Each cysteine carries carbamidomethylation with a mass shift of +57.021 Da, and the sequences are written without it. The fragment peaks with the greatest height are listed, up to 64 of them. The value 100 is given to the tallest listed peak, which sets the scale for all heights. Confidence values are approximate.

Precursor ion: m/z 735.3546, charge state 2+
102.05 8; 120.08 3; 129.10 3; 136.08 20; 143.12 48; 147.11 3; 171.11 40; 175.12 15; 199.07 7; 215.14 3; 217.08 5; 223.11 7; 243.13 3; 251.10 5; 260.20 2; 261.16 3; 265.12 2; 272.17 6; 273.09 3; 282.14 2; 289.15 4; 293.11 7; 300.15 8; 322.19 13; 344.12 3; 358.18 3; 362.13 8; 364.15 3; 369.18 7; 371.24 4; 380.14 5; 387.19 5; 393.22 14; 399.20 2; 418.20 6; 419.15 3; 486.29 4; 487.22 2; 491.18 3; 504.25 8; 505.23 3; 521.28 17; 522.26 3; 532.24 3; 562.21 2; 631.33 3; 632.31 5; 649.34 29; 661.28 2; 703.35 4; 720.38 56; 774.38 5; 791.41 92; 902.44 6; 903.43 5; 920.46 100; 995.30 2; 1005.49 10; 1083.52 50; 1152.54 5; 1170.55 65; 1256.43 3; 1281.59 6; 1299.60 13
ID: GLESYEAAQQAFR (confidence 0.99)
PTMs: none
Precursor mass error: -0.0 ppm
Backbone bonds with an ion: 11 of 12
Observed mass: 1468.695 Da
Peak labels:
- 920.46: y8
- 791.41: y7
- 1170.55: y10
- 720.38: y6
- 1083.52: y9
- 143.12: a2
- 171.11: b2
- 649.34: y5
- 136.08: imm Y
- 521.28: y4
- 175.12: y1
- 393.22: y3
- 322.19: y2
- 1299.60: y11
- 300.15: b3
- 504.25: y4-NH3
- 362.13: int ESY-H2O
- 293.11: int YE
- 223.11: int SY-CO
- 199.07: int ES-H2O
- 369.18: b4-H2O
- 902.44: y8-H2O
- 1281.59: y11-H2O
- 217.08: int ES
- 387.19: b4
- 380.14: int ESY
- 774.38: y7-NH3
- 251.10: int SY
- 1152.54: y10-H2O
- 632.31: y5-NH3
- 903.43: y8-NH3
- 703.35: y6-NH3
- 532.24: b5-H2O
- 364.15: int YEA
- 243.13: int LE
- 120.08: imm F
- 215.14: int LE-CO
- 399.20: int AAQQ
- 661.28: b6-H2O
- 282.14: b3-H2O
- 265.12: int YE-CO

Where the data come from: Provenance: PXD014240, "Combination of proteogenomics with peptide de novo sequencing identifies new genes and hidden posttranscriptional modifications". Source organism: Sordaria macrospora. Experimental condition: strain: R19027 (wild type); genotype: wild type; genome: PRJNA391581; material: mycelium; time: 7 days; medium: BMM liquid medium; method: trypsin digestion, pH 8. The protein sample was treated with trypsin for digestion.